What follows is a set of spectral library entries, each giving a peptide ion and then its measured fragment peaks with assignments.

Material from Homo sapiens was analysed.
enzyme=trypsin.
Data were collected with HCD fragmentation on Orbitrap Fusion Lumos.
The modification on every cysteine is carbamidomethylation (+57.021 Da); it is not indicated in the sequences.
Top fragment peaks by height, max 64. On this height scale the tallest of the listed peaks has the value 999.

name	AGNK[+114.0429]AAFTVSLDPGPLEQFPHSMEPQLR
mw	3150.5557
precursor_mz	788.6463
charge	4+
m/z Intensität Zuordnung
173.129 107 int. TV-CO
174.057 58
175.119 59 y1
178.212 499
185.092 68
194.141 46
201.122 79 int. TV
203.964 59
207.996 57
270.146 62
316.149 130 int. SLD
417.147 114
429.715 80 b8-NH3(2+)
438.231 59
478.749 59 b9-H2O(2+)
485.248 86 b4
488.179 63
513.311 100 y4
542.269 51
570.287 94 y14(3+)
621.647 325 y16(3+)
627.326 167 b6
689.358 69
748.435 286
749.872 65 y12(2+)
769.390 80
773.408 90 y6
774.394 135 b7
783.387 57
848.464 107
854.931 206 y14(2+)
855.433 244 y14(2+) isotope
857.429 96 b8-H2O
858.432 228
860.433 159 y7
863.462 89
875.449 137 b8
883.442 184 y15(2+)
914.510 294
923.963 89
931.967 999 y16(2+)
939.964 185
956.423 135
974.501 158 b9
975.502 205
989.473 99 y17(2+)
990.482 134
1032.501 275
1043.528 72 b10-H2O
1061.526 111 b10
1090.040 111
1090.524 77
1094.545 395 y9
1097.011 90
1162.548 79
1195.594 84
1241.629 92 y10
1242.608 95
1243.654 190
1289.651 92 b12
1369.654 93 y11
Confidence: confident, 99%

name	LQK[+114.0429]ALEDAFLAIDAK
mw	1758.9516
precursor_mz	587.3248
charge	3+
m/z Intensität Zuordnung
147.113 105 y1
147.656 70
150.932 69
166.613 73
178.203 257
178.223 999
185.165 397
199.108 100
218.150 324 y2
227.103 212
233.164 136
242.148 139 b2
300.154 135 int. AID
333.177 180 y3
340.187 91
446.260 197 y4
484.283 141 b3
517.298 695 y5
555.316 100 b4
569.293 141
581.289 251
605.312 123
630.383 539 y6
661.847 120
667.333 103
682.338 330
774.897 223
775.399 246
777.449 273 y7
795.417 134
954.463 138
963.501 114 y9
983.513 138 b8
1094.608 131
1130.586 161 b9
1209.620 152
1210.609 144
Confidence: confident, 99%

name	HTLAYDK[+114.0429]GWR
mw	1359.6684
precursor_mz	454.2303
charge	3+
m/z Intensität Zuordnung
120.080 42
129.102 169
136.075 427 imm Y
141.102 181
156.525 31
158.093 55 y1-NH3
170.060 35
175.119 408 y1
178.215 307
187.143 93 int. TL-CO
195.087 49
195.496 45
215.138 220 int. TL
223.107 50
239.114 319 b2
243.135 65
251.100 40
273.659 65
290.162 73
302.173 198
330.687 50 y4(2+)
332.991 40
352.198 79 b3
359.683 84
361.198 111 y2
383.185 90
404.750 47
405.225 111 b4-H2O
410.217 102
410.545 67
416.209 84
416.262 121
416.549 78
418.220 999 y3
423.235 331 b4
429.214 77
435.235 174
435.560 86
448.226 73 precursor-H2O(3+)
467.250 51
540.289 49
545.303 200
550.292 121
555.283 50
586.301 124 b5
603.334 111
615.312 87
660.359 128 y4
661.354 84
683.313 70 b6-H2O
700.347 57
701.330 150 b6
718.357 192
775.383 101 y5
787.448 126
824.397 48
918.483 80
989.531 59
1009.506 81
1065.544 56
Confidence: confident, 99%